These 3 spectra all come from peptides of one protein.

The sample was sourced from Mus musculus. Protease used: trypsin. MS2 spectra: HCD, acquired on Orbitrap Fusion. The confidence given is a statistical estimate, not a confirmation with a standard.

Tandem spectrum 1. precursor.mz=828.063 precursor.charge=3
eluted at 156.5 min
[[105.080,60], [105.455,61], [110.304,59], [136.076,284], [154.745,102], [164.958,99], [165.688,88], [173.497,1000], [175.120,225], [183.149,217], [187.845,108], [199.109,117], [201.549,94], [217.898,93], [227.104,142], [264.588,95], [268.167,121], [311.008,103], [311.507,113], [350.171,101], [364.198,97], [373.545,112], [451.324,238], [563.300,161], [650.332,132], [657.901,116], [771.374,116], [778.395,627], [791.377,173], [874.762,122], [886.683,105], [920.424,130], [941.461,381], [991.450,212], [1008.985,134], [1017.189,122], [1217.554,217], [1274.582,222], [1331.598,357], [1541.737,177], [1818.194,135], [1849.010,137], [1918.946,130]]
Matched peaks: 175.120 y_1, 791.377 y_6, 920.424 y_7, 991.450 y_8, 1217.554 y_10, 1274.582 y_11, 1331.598 y_12, 1541.737 y_14, 771.374 y_14++, 563.300 b_2, 650.332 b_3, 778.395 b_4, 941.461 b_5, 199.109 int. PE-CO, 227.104 int. PE, 268.167 int. PLG, 136.076 Imm-Y
Possible sequences:
1. [TMTpro]-EESQYPLGGPEAEDQMLER, confident, 99%

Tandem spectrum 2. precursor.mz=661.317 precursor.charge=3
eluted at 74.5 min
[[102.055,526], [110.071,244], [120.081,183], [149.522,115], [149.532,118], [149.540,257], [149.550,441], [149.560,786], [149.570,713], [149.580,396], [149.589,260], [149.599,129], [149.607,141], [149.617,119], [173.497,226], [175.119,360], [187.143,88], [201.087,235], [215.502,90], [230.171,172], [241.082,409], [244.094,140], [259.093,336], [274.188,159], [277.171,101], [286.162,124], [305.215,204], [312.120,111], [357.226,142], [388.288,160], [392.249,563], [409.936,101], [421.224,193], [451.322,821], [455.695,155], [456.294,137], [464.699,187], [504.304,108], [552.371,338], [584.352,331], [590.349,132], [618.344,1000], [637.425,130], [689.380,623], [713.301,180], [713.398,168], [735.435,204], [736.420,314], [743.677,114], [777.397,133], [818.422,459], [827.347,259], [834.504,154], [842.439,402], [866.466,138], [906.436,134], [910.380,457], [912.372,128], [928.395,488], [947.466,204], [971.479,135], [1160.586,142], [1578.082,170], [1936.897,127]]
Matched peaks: 175.119 y_1, 274.188 y_2, 421.224 y_3, 777.397 y_6, 906.436 y_7, 392.249 b_1, 618.344 b_3, 689.380 b_4, 818.422 b_5, 947.466 b_6, 357.226 y_3-CH4SO, 456.294 y_4-CH4SO, 584.352 y_5-CH4SO, 713.398 y_6-CH4SO, 842.439 y_7-CH4SO, 971.479 y_8-CH4SO, 590.349 a_3, 102.055 Imm-E, 305.215 whole tag
Possible sequences:
1. [TMTpro]-SPEAEEEEEQVM[Oxidation]VR, confident, 99%

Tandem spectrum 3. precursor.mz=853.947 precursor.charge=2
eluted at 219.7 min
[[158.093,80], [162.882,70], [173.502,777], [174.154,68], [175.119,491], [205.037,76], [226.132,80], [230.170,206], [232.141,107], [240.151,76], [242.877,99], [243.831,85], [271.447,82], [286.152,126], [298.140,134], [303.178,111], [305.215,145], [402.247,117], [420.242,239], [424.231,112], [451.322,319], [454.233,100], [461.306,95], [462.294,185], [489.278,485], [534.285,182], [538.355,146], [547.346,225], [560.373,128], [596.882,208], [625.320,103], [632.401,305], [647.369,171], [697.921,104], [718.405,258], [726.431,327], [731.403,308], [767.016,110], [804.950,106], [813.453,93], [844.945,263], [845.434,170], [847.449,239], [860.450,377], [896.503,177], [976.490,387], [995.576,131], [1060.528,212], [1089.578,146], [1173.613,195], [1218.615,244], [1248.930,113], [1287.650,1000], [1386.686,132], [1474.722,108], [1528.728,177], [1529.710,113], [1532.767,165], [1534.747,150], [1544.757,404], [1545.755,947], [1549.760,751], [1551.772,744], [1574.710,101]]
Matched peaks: 175.119 y_1, 232.141 y_2, 303.178 y_3, 402.247 y_4, 489.278 y_5, 731.403 y_7, 860.450 y_8, 1060.528 y_10, 1173.613 y_11, 1287.650 y_12, 420.242 b_1, 534.285 b_2, 647.369 b_3, 718.405 b_4, 847.449 b_5, 976.490 b_6, 1089.578 b_7, 1218.615 b_8, 1532.767 b_12, 158.093 y_1-NH3, 286.152 y_3-NH3, 844.945 precursor-H2O++, 845.434 precursor-NH3++, 305.215 whole tag
Possible sequences:
1. [TMTpro]-DNLAEELESVAGR, confident, 99%

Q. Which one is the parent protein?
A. Nestin (Nes, Q6P5H2).